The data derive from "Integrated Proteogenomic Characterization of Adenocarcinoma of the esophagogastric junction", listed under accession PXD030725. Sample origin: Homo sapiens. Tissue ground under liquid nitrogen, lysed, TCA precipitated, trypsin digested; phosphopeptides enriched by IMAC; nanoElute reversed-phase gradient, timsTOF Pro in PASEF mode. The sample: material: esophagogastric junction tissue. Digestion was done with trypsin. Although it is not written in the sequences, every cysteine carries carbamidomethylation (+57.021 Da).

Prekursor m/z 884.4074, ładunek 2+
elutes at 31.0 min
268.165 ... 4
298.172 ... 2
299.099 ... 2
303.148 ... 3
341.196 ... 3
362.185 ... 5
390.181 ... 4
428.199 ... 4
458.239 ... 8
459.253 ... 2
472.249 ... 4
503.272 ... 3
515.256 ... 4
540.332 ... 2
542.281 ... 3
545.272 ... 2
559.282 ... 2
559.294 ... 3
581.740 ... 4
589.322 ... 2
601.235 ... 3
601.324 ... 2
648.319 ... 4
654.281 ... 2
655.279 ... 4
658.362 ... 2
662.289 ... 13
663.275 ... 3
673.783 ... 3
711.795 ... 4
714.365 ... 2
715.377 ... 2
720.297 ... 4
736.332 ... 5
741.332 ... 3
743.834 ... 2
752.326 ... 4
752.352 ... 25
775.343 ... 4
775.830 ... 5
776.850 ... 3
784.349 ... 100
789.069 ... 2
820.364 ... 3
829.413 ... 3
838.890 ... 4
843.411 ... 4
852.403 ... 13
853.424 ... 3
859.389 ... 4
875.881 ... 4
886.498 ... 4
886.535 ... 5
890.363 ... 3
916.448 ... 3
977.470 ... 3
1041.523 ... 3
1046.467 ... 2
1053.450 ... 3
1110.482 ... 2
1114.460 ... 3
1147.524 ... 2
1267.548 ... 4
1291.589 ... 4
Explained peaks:
298.172	b3
341.196	y3
458.239	int. PFGGV
559.282	b6
648.319	y6
658.362	b7
662.289	y14²⁺
715.377	b8
752.352	y16-CH4SO²⁺
775.343	y16-H2O²⁺
775.830	y16-NH3²⁺
784.349	y16²⁺
829.413	b9
875.881	precursor-NH3²⁺
916.448	b10
1046.467	y11-CH4SO
1053.450	y10
1110.482	y11
Plausible peptides:
#1 SLPFGGVGNSGM[Oxidation]GSYHGK: 0.99
Modified residues: oxidation on M12
Formula: C76H114N22O25S
Theoretical neutral mass: 1766.8046 Da
Share of listed intensity explained: 54%
Cleavages seen: 10 of 17
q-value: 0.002
Protein's organism: Homo sapiens
Specificity: one end was not made by the enzyme